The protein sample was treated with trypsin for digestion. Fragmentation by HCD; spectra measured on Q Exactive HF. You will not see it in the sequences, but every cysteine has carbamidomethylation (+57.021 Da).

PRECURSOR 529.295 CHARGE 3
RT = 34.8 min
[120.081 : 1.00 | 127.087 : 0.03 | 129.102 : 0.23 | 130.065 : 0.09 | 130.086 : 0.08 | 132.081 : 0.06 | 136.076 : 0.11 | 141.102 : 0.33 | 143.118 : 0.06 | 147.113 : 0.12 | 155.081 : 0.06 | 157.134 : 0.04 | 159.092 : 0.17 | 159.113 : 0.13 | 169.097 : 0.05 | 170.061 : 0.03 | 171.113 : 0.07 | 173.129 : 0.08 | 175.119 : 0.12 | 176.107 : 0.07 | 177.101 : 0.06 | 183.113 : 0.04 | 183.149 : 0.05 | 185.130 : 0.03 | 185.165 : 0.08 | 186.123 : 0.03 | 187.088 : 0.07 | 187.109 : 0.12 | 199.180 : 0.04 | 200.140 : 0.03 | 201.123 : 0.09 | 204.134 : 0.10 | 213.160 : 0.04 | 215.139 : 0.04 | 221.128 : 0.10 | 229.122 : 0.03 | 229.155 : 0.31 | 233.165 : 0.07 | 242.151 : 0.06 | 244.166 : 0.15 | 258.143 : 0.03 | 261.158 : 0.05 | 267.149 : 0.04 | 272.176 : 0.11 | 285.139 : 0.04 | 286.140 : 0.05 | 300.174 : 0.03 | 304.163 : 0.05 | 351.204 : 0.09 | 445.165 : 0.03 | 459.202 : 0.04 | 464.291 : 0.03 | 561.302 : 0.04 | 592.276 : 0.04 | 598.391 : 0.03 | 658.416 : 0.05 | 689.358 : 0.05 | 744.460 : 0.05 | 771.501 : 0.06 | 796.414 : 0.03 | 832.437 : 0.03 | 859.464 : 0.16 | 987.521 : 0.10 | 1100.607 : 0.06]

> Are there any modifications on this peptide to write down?
No, there is none to report.

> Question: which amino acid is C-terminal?
Arginine (R).

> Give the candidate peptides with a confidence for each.
LWSVLQGLQKEER (98%)

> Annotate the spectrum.
175.119 y_1
304.163 y_2
561.302 y_4
689.358 y_5
859.464 y_7
987.521 y_8
1100.607 y_9
300.174 b_2
272.176 a_2
159.092 W immonium

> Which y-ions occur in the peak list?
y1, y2, y4, y5, y7, y8 and y9.